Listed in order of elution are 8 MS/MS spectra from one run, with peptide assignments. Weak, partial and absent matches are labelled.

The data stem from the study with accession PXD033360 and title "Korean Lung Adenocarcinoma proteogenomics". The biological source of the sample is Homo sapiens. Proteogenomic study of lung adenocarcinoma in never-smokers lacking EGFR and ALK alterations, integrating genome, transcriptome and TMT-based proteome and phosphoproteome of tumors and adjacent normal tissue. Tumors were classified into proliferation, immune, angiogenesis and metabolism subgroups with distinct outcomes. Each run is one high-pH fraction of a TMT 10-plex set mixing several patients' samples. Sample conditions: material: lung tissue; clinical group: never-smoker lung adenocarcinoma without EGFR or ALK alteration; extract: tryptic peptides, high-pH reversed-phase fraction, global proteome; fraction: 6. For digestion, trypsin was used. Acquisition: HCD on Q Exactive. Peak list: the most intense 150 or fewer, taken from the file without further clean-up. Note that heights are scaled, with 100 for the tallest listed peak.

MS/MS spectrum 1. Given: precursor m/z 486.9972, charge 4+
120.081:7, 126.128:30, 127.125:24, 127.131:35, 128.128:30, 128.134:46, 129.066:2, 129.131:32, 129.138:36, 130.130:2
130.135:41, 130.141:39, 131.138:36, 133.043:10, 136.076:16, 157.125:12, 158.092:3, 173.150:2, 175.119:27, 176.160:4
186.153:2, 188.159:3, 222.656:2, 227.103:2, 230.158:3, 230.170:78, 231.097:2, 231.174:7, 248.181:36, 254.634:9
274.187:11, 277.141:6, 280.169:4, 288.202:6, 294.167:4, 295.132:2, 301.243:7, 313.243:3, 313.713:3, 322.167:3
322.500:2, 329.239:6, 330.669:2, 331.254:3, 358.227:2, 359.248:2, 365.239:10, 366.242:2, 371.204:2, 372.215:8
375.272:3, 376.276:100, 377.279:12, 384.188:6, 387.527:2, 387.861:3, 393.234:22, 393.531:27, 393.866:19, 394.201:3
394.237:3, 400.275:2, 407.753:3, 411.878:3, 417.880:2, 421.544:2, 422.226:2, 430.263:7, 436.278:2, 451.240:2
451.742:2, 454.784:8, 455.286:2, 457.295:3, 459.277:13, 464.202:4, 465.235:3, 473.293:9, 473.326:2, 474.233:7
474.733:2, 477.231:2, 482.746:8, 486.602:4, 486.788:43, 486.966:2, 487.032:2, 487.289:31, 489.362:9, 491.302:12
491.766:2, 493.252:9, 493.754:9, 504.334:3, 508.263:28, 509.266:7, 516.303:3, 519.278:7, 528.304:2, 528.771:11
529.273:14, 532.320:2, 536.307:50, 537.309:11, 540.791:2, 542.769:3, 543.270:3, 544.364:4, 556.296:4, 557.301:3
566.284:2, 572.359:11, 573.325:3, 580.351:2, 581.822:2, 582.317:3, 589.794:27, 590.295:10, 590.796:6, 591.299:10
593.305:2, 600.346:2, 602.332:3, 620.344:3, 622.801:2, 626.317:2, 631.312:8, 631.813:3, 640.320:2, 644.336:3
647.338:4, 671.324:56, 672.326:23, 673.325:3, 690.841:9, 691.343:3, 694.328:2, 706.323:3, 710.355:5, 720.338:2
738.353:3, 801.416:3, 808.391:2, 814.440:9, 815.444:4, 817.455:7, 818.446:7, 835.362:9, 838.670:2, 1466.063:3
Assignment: (tmt)-YYDHRVDTEC(cam)K(tmt) as its M+1 isotope
Assignment confidence: almost certain
Mods: a TMT 6/10/11-plex tag on the N-terminus, carbamidomethylation on C10 and a TMT 6/10/11-plex tag on K11 | Protein match: Myotubularin-related protein 5 (SBF1, O95248) | Species: Homo sapiens | Precursor neutral mass: 1943.960 Da (M+1 peak)
Peak assignments:
tag reporter	126.128
tag reporter	127.125
tag reporter	127.131
tag reporter	128.128
tag reporter	128.134
tag reporter	129.131
tag reporter	129.138
tag reporter	130.130
tag reporter	130.135
tag reporter	130.141
tag reporter	131.138
imm C(cam)	133.043
imm Y	136.076
intact tag	230.170
intact tag 13C	231.174
b5³⁺	322.167
b5³⁺ 13C	322.500
y1-NH3	359.248
a1	365.239
a1 13C	366.242
int(RVD)	371.204
y1	376.276
y1 13C	377.279
b1	393.234
b7³⁺	393.531
b7³⁺ 13C	393.866
b7³⁺ 13C2	394.201
b5-NH3²⁺	474.233
b5-NH3²⁺ 13C	474.733
b5²⁺	482.746
int(DHRV)	508.263
int(DHRV) 13C	509.266
y2-NH3	519.278
a2	528.304
y2	536.307
y2 13C	537.309
b2	556.296
b2 13C	557.301
b7²⁺	589.794
b7²⁺ 13C	590.295
b7²⁺ 13C2	590.796
b8-H2O²⁺	631.312
b8-H2O²⁺ 13C	631.813
b8²⁺	640.320
y3-H2O	647.338
b3	671.324
b3 13C	672.326
b3 13C2	673.325
b4	808.391

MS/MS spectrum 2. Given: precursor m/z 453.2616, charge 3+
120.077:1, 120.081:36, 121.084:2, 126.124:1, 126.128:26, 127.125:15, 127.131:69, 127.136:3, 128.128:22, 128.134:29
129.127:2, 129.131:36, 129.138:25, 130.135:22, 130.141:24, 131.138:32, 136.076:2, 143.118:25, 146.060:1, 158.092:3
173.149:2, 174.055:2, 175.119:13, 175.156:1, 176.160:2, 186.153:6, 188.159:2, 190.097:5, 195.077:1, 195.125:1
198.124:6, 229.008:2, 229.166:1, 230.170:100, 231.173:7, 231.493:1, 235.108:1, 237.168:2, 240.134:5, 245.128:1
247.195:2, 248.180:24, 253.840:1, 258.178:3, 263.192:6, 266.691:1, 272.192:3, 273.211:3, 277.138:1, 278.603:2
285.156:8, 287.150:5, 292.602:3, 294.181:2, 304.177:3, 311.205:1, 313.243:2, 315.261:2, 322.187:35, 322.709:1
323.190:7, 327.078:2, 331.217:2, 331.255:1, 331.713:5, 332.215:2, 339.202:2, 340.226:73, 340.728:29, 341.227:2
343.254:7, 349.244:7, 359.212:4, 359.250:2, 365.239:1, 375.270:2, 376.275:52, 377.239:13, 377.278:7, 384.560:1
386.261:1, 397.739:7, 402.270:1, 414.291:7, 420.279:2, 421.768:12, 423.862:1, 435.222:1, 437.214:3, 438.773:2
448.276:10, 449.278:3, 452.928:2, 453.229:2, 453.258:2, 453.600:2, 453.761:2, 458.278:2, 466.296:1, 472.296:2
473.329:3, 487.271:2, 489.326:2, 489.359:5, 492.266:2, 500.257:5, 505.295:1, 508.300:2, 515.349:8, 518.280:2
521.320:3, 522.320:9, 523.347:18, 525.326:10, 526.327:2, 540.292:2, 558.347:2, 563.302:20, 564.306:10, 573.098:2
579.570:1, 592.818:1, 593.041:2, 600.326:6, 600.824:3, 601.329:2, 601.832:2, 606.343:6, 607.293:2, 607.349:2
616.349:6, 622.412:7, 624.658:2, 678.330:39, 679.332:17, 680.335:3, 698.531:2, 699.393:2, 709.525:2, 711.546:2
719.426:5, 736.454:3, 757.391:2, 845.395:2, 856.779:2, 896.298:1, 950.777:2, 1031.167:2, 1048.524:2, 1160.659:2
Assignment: (tmt)-FADDFRK(tmt) as its M+1 isotope
Assignment confidence: highly likely
Mods: a TMT 6/10/11-plex tag on the N-terminus and a TMT 6/10/11-plex tag on K7 | Protein match: E3 ubiquitin-protein ligase DTX3L (DTX3L, Q8TDB6) | Species: Homo sapiens | Precursor neutral mass: 1356.763 Da (M+1 peak)
Peak assignments:
imm F	120.081
imm F 13C	121.084
tag reporter	126.124
tag reporter	126.128
tag reporter	127.125
tag reporter	127.131
tag reporter	127.136
tag reporter	128.128
tag reporter	128.134
tag reporter	129.127
tag reporter	129.131
tag reporter	129.138
tag reporter	130.135
tag reporter	130.141
tag reporter	131.138
intact tag	230.170
intact tag 13C	231.173
y2-NH3²⁺	258.178
y2²⁺	266.691
y3-NH3²⁺	331.713
y3-NH3²⁺ 13C	332.215
y3²⁺	340.226
y3²⁺ 13C	340.728
y3²⁺ 13C2	341.227
a1	349.244
y1-NH3	359.250
y1	376.275
b1	377.239
y1 13C	377.278
y4²⁺	397.739
a2	420.279
b2	448.276
b2 13C	449.278
parent³⁺	452.928
parent³⁺ 13C	453.258
y2-NH3	515.349
b3	563.302
b3 13C	564.306
b4	678.330
b4 13C	679.332
b4 13C2	680.335

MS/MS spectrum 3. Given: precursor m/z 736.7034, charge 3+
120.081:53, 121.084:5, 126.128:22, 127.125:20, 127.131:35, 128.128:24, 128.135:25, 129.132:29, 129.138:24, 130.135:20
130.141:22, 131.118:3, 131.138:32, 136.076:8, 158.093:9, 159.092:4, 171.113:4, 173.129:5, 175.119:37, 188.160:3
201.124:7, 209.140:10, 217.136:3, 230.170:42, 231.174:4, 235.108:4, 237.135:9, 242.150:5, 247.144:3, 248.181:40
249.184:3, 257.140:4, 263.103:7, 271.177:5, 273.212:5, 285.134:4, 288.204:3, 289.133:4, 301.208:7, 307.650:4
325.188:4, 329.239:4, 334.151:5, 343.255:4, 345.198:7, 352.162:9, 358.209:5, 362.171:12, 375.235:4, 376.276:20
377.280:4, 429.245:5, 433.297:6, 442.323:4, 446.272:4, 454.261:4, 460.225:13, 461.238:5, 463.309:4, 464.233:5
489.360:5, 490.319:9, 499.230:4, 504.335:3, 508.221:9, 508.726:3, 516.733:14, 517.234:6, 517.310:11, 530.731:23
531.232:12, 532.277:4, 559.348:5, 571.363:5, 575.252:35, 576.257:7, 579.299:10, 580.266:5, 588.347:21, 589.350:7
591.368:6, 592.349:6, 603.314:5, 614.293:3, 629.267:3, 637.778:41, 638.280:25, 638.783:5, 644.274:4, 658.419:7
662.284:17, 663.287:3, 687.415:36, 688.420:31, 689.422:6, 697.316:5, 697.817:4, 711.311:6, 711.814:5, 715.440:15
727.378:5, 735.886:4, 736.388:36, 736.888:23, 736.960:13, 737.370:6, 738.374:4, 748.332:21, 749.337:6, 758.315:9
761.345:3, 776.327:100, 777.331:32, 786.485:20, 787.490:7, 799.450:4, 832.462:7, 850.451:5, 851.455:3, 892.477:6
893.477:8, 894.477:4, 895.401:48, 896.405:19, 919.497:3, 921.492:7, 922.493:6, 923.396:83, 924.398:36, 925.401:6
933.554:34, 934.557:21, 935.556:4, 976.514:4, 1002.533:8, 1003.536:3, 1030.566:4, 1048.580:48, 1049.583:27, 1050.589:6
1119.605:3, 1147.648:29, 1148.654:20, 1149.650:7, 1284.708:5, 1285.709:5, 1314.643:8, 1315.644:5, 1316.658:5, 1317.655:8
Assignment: (tmt)-DDDSNFHVDFVVAAASLR as its M+1 isotope
Assignment confidence: almost certain
Mods: a TMT 6/10/11-plex tag on the N-terminus | Protein match: Ubiquitin-like modifier-activating enzyme 7 (UBA7, P41226) | Species: Homo sapiens | Precursor neutral mass: 2207.088 Da (M+1 peak)
Peak assignments:
imm F	120.081
imm F 13C	121.084
tag reporter	126.128
tag reporter	127.125
tag reporter	127.131
tag reporter	128.128
tag reporter	128.135
tag reporter	129.132
tag reporter	129.138
tag reporter	130.135
tag reporter	130.141
tag reporter	131.138
y1-NH3	158.093
int(VA)	171.113
int(SL-CO)	173.129
y1	175.119
int(SL)	201.124
int(HV-CO)	209.140
intact tag	230.170
intact tag 13C	231.174
int(DF-CO)	235.108
int(HV)	237.135
int(VAA)	242.150
int(FV)	247.144
int(FH-CO)	257.140
int(DF)	263.103
y2-NH3	271.177
int(FH)	285.134
y2	288.204
b1	345.198
int(HVD)	352.162
y3-NH3	358.209
int(VDF)	362.171
y3	375.235
y4-NH3	429.245
y4	446.272
b2	460.225
int(VDFV)	461.238
int(FHVD)	499.230
y5	517.310
b7²⁺	530.731
b7²⁺ 13C	531.232
b3	575.252
b3 13C	576.257
b8²⁺	580.266
y6	588.347
y6 13C	589.350
b9-NH3²⁺	629.267
b9²⁺	637.778
b9²⁺ 13C	638.280
b9²⁺ 13C2	638.783
b4-H2O	644.274
b4	662.284
b4 13C	663.287
y7	687.415
y7 13C	688.420
y7 13C2	689.422
b10²⁺	711.311
b10²⁺ 13C	711.814
a5	748.332
a5 13C	749.337
b5-H2O	758.315
b5	776.327
b5 13C	777.331
y8	786.485
y8 13C	787.490
a6	895.401
a6 13C	896.405
b6	923.396
b6 13C	924.398
b6 13C2	925.401
y9	933.554
y9 13C	934.557
y9 13C2	935.556
y10-H2O	1030.566
y10	1048.580
y10 13C	1049.583
y10 13C2	1050.589
y11	1147.648
y11 13C	1148.654
y11 13C2	1149.650
y12	1284.708
y12 13C	1285.709

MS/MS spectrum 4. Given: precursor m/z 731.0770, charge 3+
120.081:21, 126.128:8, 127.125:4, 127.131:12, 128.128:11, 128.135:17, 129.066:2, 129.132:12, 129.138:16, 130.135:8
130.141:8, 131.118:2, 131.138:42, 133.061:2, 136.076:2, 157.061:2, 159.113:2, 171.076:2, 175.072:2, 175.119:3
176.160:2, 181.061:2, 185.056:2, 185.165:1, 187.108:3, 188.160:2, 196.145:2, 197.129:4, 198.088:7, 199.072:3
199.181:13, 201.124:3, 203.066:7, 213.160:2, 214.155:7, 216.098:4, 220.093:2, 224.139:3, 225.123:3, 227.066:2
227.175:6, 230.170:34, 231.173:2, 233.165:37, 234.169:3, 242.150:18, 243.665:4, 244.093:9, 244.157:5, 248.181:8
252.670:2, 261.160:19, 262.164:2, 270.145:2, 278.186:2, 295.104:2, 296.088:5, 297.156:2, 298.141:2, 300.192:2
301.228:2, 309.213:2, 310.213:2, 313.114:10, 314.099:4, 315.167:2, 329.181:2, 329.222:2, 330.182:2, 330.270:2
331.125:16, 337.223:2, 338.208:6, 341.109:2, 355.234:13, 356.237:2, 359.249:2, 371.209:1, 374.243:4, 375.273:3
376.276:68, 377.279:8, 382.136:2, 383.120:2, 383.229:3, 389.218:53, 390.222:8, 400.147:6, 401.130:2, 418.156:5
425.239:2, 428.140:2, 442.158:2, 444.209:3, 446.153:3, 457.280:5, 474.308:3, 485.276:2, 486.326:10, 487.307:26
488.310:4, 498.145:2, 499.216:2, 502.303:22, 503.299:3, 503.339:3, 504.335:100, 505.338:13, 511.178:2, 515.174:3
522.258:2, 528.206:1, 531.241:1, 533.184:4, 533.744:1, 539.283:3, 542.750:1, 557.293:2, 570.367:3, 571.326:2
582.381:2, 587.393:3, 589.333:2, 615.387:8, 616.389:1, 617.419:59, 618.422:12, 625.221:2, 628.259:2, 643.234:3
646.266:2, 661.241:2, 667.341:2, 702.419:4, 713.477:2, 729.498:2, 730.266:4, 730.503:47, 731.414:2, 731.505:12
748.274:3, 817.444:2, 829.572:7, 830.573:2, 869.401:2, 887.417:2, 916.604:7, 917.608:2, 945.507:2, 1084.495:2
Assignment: FIQLLSDQSDQSVLIQK(tmt)
Assignment confidence: almost certain
Mods: a TMT 6/10/11-plex tag on K17 | Protein match: Importin-7 (IPO7, O95373) | Species: Homo sapiens | Precursor neutral mass: 2190.209 Da
Peak assignments:
imm F	120.081
tag reporter	126.128
tag reporter	127.125
tag reporter	127.131
tag reporter	128.128
tag reporter	128.135
tag reporter	129.132
tag reporter	129.138
tag reporter	130.135
tag reporter	130.141
tag reporter	131.138
int(SV-CO)	159.113
int(SD-CO)	175.072
int(SD-H2O)	185.056
int(VL-CO)	185.165
int(SV)	187.108
int(QS-H2O)	198.088
int(LL-CO)	199.181
int(LS)	201.124
int(SD)	203.066
int(VL)	213.160
int(IQ-CO)	214.155
int(QS)	216.098
int(LL)	227.175
intact tag	230.170
intact tag 13C	231.173
a2	233.165
a2 13C	234.169
int(IQ)	242.150
int(DQ)	244.093
y2-NH3²⁺	244.157
y2²⁺	252.670
b2	261.160
b2 13C	262.164
int(QSV-H2O)	297.156
int(SVL)	300.192
y3²⁺	309.213
int(SDQ-H2O)	313.114
int(QSV)	315.167
int(SDQ)	331.125
int(IQL)	355.234
int(IQL) 13C	356.237
y1-NH3	359.249
b3-H2O	371.209
y1	376.276
y1 13C	377.279
b3	389.218
b3 13C	390.222
int(SDQS)	418.156
int(LSDQ)	444.209
int(DQSD)	446.153
a4	474.308
b4-NH3	485.276
y2-H2O	486.326
y2-NH3	487.307
y2-NH3 13C	488.310
b4	502.303
y2	504.335
y2 13C	505.338
a5	587.393
b5	615.387
b5 13C	616.389
y3	617.419
y3 13C	618.422
b6	702.419
y4-NH3	713.477
b7	817.444
y5	829.572
y5 13C	830.573
y6	916.604
y6 13C	917.608
b8	945.507

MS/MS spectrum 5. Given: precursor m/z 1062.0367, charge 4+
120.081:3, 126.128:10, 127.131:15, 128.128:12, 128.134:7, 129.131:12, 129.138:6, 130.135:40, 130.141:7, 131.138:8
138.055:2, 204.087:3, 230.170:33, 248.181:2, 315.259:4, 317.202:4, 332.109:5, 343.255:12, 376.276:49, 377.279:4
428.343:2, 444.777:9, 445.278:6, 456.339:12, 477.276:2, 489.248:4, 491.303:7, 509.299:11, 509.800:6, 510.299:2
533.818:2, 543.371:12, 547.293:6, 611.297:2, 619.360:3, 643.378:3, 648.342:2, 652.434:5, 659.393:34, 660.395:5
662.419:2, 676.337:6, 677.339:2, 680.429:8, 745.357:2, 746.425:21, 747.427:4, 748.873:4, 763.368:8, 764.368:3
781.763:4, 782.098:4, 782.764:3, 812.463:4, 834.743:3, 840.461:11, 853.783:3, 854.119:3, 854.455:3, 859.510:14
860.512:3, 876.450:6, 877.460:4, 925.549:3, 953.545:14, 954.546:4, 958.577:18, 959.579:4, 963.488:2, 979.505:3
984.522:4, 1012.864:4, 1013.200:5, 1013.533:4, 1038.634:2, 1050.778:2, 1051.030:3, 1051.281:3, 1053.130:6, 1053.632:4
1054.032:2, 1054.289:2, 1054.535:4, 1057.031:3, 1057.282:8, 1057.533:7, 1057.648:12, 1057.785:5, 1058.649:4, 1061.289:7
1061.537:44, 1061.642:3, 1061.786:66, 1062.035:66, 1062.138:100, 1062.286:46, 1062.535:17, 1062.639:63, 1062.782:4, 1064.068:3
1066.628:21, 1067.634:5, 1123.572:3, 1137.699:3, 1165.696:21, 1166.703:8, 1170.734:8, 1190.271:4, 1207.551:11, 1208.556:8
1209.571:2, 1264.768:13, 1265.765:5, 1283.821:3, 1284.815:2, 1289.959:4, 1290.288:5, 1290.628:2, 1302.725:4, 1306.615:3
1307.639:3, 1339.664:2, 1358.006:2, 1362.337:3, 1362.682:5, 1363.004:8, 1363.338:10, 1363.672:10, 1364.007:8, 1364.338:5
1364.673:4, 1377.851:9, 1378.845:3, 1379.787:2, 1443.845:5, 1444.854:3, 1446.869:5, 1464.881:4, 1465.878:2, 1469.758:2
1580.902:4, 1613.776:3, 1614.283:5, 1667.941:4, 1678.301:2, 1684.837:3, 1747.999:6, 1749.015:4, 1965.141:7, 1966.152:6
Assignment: (tmt)-STEESLSEDVFTESELSPIREELVSSDELRQDK(tmt) as its M+3 isotope
Assignment confidence: almost certain
Mods: a TMT 6/10/11-plex tag on the N-terminus and a TMT 6/10/11-plex tag on K33 | Protein match: Oxidation resistance protein 1 (OXR1, Q8N573) | Species: Homo sapiens | Precursor neutral mass: 4244.118 Da (M+3 peak)
Peak assignments:
imm F	120.081
tag reporter	126.128
tag reporter	127.131
tag reporter	128.128
tag reporter	128.134
tag reporter	129.131
tag reporter	129.138
tag reporter	130.135
tag reporter	130.141
tag reporter	131.138
intact tag	230.170
b1	317.202
int(SED)	332.109
y1	376.276
y1 13C	377.279
y5²⁺	444.777
y5²⁺ 13C	445.278
y2	491.303
y6²⁺	509.299
y6²⁺ 13C	509.800
y6²⁺ 13C2	510.299
b3	547.293
y3	619.360
a4	648.342
b4	676.337
b4 13C	677.339
b5-H2O	745.357
b5	763.368
b5 13C	764.368
y18³⁺	781.763
y18³⁺ 13C	782.098
y20³⁺	853.783
y20³⁺ 13C	854.119
y20³⁺ 13C2	854.455
b6	876.450
b6 13C	877.460
b7	963.488
y23³⁺	979.505
parent-NH3⁴⁺	1057.031
parent-NH3⁴⁺ 13C	1057.282
parent-NH3⁴⁺ 13C2	1057.533
parent-NH3⁴⁺ 13C3	1057.785
parent⁴⁺	1061.289
parent⁴⁺ 13C	1061.537
parent⁴⁺ 13C2	1061.786
parent⁴⁺ 13C3	1062.035
b9	1207.551
b9 13C	1208.556
b10	1306.615

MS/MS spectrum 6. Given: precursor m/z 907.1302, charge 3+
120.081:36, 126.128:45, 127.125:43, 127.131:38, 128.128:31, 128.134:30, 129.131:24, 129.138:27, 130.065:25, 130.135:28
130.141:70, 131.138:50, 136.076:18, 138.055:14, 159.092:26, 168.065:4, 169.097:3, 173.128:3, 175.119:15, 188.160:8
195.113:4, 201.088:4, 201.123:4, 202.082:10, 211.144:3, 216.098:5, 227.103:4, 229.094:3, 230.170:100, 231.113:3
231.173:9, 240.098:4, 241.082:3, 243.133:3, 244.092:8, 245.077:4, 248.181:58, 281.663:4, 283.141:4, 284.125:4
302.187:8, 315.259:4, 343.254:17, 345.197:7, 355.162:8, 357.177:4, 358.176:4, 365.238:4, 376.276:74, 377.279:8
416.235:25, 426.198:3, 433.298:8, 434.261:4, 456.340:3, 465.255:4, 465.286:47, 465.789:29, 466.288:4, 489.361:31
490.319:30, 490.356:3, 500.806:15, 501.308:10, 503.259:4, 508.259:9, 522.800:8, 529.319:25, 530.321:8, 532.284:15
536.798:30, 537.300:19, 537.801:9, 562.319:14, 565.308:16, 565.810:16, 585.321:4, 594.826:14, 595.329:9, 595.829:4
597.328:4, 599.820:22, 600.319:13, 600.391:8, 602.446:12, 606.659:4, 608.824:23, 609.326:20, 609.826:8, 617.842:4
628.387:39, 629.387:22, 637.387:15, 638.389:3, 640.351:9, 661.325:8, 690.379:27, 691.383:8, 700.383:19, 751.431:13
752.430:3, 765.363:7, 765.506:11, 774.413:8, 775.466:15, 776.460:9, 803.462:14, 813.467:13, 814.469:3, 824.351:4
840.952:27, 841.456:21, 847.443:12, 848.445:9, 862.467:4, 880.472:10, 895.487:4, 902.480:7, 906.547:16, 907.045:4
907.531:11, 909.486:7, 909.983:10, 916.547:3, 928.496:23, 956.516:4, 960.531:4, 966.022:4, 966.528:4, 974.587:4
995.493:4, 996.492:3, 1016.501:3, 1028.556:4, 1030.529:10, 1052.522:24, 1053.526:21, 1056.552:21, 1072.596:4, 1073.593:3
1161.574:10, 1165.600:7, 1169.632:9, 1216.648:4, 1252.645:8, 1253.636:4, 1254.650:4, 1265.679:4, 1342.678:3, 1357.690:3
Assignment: (tmt)-ADLVFM(ox)VDGSWSIGDENFNK(tmt) as its M+1 isotope
Assignment confidence: more likely than not
Competing matches: (tmt)-ADLVFMVDGSW(ox)SIGDENFNK(tmt) as its M+1 isotope - less likely
The peaks do not settle the modification site.
Protein match: Collagen alpha-1(XIV) chain (COL14A1, Q05707) | Species: Homo sapiens | Precursor neutral mass: 2718.369 Da (M+1 peak)
Peak assignments (first sequence):
imm F	120.081
tag reporter	126.128
tag reporter	127.125
tag reporter	127.131
tag reporter	128.128
tag reporter	128.134
tag reporter	129.131
tag reporter	129.138
tag reporter	130.135
tag reporter	130.141
tag reporter	131.138
imm W	159.092
intact tag	230.170
intact tag 13C	231.173
y1	376.276
y1 13C	377.279
b2	416.235
y2	490.319
b3	529.319
b3 13C	530.321
a4	600.391
b4	628.387
b4 13C	629.387
y3	637.387
y3 13C	638.389
y4	751.431
y4 13C	752.430
y5-H2O	862.467
y5	880.472
y6	995.493
y6 13C	996.492
y7	1052.522
y7 13C	1053.526
b8-CH4SO	1072.596
b8-CH4SO 13C	1073.593
y8	1165.600
b10-CH4SO	1216.648
y9	1252.645

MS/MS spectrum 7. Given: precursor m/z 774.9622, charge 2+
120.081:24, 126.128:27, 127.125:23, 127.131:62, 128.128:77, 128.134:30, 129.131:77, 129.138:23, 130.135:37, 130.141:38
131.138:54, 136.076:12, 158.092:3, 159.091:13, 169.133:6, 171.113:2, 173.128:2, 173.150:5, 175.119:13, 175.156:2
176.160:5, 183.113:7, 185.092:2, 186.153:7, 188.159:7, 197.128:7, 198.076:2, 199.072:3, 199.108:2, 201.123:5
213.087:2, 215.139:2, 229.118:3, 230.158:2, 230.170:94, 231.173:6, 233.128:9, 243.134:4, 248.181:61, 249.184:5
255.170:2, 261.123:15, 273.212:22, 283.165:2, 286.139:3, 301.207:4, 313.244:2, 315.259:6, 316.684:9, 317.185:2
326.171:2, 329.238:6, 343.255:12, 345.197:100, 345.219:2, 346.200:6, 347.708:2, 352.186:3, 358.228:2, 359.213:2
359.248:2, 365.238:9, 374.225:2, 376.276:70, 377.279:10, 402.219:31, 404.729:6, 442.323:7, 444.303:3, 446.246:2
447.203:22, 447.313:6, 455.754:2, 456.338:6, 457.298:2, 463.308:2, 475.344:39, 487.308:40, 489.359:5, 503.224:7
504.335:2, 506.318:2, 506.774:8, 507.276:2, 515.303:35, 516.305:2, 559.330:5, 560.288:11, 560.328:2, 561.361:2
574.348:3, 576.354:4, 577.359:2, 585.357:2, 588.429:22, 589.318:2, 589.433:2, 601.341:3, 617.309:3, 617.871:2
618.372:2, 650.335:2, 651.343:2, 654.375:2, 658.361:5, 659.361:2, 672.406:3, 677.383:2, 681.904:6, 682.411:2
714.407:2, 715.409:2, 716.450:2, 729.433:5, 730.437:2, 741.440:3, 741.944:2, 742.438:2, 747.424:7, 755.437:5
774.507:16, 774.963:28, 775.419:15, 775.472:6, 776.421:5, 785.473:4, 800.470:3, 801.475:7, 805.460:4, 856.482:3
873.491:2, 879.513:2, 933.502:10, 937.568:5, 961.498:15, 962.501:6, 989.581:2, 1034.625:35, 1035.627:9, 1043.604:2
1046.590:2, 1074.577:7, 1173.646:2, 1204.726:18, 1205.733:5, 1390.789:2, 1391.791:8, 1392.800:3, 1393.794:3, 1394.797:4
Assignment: (tmt)-N(deam)GIPYWIVK(tmt)
Assignment confidence: almost certain
Mods: a TMT 6/10/11-plex tag on the N-terminus, deamidation on N1 and a TMT 6/10/11-plex tag on K9 | Protein match: Pro-cathepsin H (CTSH, P09668) | Species: Homo sapiens | Precursor neutral mass: 1547.910 Da
Peak assignments:
tag reporter	126.128
tag reporter	127.125
tag reporter	127.131
tag reporter	128.128
tag reporter	128.134
tag reporter	129.131
tag reporter	129.138
tag reporter	130.135
tag reporter	130.141
tag reporter	131.138
imm Y	136.076
imm W	159.091
int(GI)	171.113
intact tag	230.170
intact tag 13C	231.173
int(PY-CO)	233.128
int(PY)	261.123
b1	345.197
b1 13C	346.200
y1-NH3	359.248
a2	374.225
y1	376.276
y1 13C	377.279
b2	402.219
int(PYW)	447.203
y2	475.344
a3	487.308
b3	515.303
b3 13C	516.305
int(IPYW)	560.288
y3	588.429
y3 13C	589.433
parent²⁺	774.963
parent²⁺ 13C	775.472
a6	933.502
y5	937.568
b6	961.498
b6 13C	962.501
y6	1034.625
y6 13C	1035.627
a7	1046.590
b7	1074.577
b8	1173.646
y8	1204.726
y8 13C	1205.733

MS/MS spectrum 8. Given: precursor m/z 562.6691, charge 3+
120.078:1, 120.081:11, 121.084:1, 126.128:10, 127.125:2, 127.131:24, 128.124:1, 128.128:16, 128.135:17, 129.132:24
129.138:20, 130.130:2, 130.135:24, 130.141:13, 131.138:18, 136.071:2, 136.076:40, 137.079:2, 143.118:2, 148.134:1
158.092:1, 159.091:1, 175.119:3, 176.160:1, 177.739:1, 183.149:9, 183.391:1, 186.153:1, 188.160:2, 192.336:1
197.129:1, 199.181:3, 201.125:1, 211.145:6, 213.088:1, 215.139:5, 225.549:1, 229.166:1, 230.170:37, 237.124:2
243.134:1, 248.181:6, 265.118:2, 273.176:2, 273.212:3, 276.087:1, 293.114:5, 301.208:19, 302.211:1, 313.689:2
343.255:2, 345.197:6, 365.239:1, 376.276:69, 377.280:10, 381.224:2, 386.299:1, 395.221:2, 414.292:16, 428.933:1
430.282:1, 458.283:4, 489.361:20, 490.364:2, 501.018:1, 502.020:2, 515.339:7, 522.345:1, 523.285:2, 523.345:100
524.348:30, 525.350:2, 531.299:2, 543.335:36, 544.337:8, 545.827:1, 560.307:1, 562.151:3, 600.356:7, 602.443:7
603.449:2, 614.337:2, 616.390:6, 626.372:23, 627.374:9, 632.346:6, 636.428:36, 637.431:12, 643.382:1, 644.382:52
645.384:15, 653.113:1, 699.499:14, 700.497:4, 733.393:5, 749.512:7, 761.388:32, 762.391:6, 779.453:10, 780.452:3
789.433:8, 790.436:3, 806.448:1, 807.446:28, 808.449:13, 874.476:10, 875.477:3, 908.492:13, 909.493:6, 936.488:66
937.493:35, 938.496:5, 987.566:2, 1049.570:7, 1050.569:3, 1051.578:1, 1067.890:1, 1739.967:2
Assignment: (tmt)-ALETYEIIFK(tmt) as its M+1 isotope
Assignment confidence: almost certain
Mods: a TMT 6/10/11-plex tag on the N-terminus and a TMT 6/10/11-plex tag on K10 | Precursor neutral mass: 1684.985 Da (M+1 peak)
Peak assignments:
imm F	120.081
imm F 13C	121.084
tag reporter	126.128
tag reporter	127.125
tag reporter	127.131
tag reporter	128.124
tag reporter	128.128
tag reporter	128.135
tag reporter	129.132
tag reporter	129.138
tag reporter	130.130
tag reporter	130.135
tag reporter	130.141
tag reporter	131.138
imm Y	136.076
imm Y 13C	137.079
int(LE-CO)	215.139
intact tag	230.170
int(TY-CO)	237.124
int(LE)	243.134
int(TY)	265.118
a1	273.212
int(YE)	293.114
b1	301.208
b1 13C	302.211
y1	376.276
y1 13C	377.280
a2	386.299
b2	414.292
a3	515.339
y2	523.345
y2 13C	524.348
y2 13C2	525.350
b3	543.335
b3 13C	544.337
a4	616.390
b4-H2O	626.372
b4-H2O 13C	627.374
y3	636.428
y3 13C	637.431
b4	644.382
b4 13C	645.384
y4	749.512
a5	779.453
a5 13C	780.452
b5-H2O	789.433
b5-H2O 13C	790.436
b5	807.446
b5 13C	808.449
a6	908.492
a6 13C	909.493
b6	936.488
b6 13C	937.493
b6 13C2	938.496
b7	1049.570
b7 13C	1050.569
b7 13C2	1051.578